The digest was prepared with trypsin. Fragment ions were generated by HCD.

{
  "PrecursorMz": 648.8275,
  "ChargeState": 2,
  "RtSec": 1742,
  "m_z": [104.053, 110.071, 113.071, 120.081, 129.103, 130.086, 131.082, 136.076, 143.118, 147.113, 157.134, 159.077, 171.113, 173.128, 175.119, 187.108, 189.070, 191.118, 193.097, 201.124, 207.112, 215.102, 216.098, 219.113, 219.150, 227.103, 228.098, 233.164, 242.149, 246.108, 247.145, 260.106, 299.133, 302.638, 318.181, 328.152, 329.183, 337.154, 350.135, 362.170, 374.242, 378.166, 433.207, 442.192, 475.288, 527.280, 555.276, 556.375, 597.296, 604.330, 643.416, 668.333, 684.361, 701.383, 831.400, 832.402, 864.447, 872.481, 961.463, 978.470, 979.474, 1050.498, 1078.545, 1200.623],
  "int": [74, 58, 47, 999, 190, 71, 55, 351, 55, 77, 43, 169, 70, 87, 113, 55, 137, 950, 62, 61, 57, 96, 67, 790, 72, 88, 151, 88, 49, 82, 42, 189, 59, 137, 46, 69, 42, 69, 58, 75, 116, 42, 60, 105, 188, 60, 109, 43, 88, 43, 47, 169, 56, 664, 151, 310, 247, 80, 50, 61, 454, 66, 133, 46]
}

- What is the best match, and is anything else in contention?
    AFVDYPETNLK 99%

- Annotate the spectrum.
  120.081 (imm. F); 129.103 (y1-18); 130.086 (y1-17); 136.076 (imm. Y); 147.113 (y1); 187.108 (internal VD-28); 191.118 (a2); 215.102 (internal VD); 216.098 (internal TN); 219.113 (b2); 219.150 (internal FV-28); 227.103 (internal PE); 247.145 (internal FV); 318.181 (b3); 328.152 (internal PET); 329.183 (internal TNL); 362.170 (internal FVD); 374.242 (y3); 378.166 (internal VDY); 433.207 (b4); 442.192 (internal PETN); 475.288 (y4); 555.276 (internal PETNL); 604.330 (y5); 684.361 (y6-17); 701.383 (y6); 864.447 (y7); 961.463 (y8-18); 979.474 (y8); 1078.545 (y9)
Probably co-isolated: MGAIVAVTGDGVNDSPALKK, charge 3, m/z 648.35; its peaks: 189.070 (b2); 260.106 (b3); 643.416 (y6); 872.481 (y8); 1200.623 (y12)